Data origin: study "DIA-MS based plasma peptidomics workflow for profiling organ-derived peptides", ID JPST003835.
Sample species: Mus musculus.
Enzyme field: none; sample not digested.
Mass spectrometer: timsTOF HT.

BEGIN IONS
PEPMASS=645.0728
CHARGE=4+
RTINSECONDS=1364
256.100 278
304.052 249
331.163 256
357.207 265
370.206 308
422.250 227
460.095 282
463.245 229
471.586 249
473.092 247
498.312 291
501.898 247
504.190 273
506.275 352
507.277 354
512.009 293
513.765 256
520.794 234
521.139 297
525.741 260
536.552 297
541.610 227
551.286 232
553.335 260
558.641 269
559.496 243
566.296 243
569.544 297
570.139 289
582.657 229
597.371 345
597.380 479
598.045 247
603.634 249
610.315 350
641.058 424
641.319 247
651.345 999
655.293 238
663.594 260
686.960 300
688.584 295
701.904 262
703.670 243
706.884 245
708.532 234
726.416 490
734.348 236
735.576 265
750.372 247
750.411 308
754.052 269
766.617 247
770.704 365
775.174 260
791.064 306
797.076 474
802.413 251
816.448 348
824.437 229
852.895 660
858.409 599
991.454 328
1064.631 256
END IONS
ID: [Acetyl]-MENNKTSVDSKSINNFEVKTIH (prob. 0.90)
Molecular formula: C109H177N31O39S; Bonds covered: 8 of 21; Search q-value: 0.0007; Protein match: Caspase-3 (Casp3, P70677); Protein positions: 1-22; Organism: Mus musculus; Measured neutral mass: 2576.262 Da; Residues whose order the peaks leave open: M1-E2, N3-D9, S10-K11, S12-I13, V18-K19, T20-H22
Fragment assignments:
y11++: 651.345
b15++: 852.895
y6: 726.416
y13+++: 506.275
y5: 597.371
y3: 370.206
y20++++: 569.544
internal DSK: 331.163
y12-NH3++: 706.884
y9++: 551.286